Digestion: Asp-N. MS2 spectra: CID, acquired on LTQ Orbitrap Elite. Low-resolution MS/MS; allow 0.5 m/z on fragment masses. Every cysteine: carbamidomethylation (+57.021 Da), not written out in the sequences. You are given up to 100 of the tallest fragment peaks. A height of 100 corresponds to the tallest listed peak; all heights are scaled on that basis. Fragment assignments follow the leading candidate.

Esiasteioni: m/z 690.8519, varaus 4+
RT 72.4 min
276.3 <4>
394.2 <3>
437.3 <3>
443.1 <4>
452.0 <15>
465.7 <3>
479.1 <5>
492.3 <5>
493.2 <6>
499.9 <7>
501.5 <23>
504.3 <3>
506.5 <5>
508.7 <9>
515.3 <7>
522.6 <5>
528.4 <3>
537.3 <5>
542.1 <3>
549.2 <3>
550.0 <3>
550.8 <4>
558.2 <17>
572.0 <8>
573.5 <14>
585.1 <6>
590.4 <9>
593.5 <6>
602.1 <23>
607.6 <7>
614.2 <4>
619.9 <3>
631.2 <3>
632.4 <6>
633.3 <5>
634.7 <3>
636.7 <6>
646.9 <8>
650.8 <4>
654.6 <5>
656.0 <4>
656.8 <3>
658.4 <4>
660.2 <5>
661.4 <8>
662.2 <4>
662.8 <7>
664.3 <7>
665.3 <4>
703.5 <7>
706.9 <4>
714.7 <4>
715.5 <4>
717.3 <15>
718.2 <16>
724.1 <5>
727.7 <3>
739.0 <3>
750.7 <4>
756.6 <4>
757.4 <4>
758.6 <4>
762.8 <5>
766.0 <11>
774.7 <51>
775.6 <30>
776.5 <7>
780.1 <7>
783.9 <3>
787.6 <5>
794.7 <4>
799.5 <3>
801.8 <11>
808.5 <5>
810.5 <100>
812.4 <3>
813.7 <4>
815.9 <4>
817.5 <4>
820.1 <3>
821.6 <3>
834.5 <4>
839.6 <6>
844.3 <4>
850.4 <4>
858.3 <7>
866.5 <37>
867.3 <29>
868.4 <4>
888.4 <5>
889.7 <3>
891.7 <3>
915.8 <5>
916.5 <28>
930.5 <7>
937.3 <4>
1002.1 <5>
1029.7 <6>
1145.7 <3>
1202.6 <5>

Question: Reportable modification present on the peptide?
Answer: The answer is no.

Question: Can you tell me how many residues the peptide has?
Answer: 25 residues long.

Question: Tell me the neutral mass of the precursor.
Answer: (m/z − 1.00728) × 4 = 2759.378 Da.

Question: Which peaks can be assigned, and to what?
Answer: y2 (276.3); b4 (504.3); b11++ or b17+++ (572.0); y9++ (573.5); y4 (590.4); y10++ (602.1); b5 (632.4); b6 (703.5); y12++ (717.3); y5 (718.2); y13++ (774.7); b8 (817.5); y15++ (866.5); b9 (930.5); y9 (1145.7); y10 (1202.6)

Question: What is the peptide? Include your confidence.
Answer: DTMRKAGGIVLANACGPCIGQWKRT (0.99)

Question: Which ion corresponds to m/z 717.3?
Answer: Peak m/z 717.3 -> y12++: the last 12 residues (ACGPCIGQWKRT), charge 2+.